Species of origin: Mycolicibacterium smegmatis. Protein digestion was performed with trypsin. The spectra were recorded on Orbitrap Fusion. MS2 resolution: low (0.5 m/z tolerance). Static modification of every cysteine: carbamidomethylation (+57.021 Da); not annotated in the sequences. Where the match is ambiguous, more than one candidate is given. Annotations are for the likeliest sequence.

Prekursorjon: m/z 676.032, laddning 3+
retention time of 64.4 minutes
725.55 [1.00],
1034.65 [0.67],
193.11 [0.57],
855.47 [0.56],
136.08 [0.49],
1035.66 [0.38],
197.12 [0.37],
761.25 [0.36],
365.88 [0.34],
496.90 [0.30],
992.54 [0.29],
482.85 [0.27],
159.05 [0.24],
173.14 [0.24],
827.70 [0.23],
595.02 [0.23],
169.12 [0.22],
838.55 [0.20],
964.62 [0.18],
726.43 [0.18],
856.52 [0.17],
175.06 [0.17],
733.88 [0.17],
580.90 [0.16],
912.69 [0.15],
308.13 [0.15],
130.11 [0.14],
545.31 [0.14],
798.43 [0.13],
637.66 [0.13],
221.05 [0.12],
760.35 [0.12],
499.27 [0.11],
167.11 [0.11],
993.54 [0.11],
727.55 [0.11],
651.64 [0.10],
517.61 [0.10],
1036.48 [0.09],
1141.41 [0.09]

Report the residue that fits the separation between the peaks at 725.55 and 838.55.
The gap equals 113.00 and corresponds to leucine or isoleucine (L/I), which has a residue mass of 113.08.

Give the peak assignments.
  725.55 y6
  1034.65 y9
  193.11 y3^2
  855.47 b9
  1035.66 y9 13C
  496.90 b10^2
  992.54 b10
  595.02 b12^2
  838.55 y7
  726.43 y6 13C
  856.52 b9 13C
  175.06 y1
  545.31 b11^2
  798.43 b8
  499.27 y4
  993.54 b10 13C
  651.64 b13^2

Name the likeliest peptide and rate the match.
- DRDGGLLAGHPVIPENPLR | confident, 99%

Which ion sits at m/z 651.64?
The peak at m/z 651.64 is the ion b13^2, which here means the first 13 residues (DRDGGLLAGHPVI), charge 2+.

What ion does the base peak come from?
Identity of m/z 725.55: y6 - the last 6 residues (PENPLR), charge 1+.

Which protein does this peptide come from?
Choloylglycine hydrolase, putative (MSMEG_5454, A0R3F5), residues 38 to 56.

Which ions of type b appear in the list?
b8, b9, b10, b11, b12 and b13.